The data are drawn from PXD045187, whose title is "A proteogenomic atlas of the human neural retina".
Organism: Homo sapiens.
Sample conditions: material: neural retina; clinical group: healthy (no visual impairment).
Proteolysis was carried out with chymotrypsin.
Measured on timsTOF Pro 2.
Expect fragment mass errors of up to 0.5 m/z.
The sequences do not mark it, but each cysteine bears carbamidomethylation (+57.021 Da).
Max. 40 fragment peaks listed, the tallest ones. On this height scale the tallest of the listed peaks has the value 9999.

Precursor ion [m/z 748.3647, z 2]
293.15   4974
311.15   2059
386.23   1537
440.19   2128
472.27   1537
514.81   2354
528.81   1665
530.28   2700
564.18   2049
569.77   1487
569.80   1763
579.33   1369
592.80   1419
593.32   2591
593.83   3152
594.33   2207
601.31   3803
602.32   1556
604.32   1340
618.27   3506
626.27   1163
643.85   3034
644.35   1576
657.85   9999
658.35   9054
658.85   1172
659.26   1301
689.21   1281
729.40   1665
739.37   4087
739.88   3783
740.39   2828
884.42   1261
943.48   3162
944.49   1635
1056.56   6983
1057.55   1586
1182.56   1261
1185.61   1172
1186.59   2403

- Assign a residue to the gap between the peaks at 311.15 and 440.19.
  The two peaks differ by 129.04; this matches glutamate (E), residue mass 129.04.

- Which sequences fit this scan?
  GKESQAKDVIEEY, 99%

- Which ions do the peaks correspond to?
  311.15 → y2
440.19 → y3
530.28 → b5
601.31 → b6
729.40 → b7
943.48 → b9
472.27 → b9 2+
1056.56 → b10
528.81 → b10 2+
1185.61 → b11
593.32 → b11 2+
657.85 → b12 2+
293.15 → y2-H2O
739.37 → precursor-H2O 2+
602.32 → b6 M+1
944.49 → b9 M+1
1057.55 → b10 M+1

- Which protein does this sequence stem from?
  Small ribosomal subunit protein eS12 (RPS12, P25398), residues 115 to 127.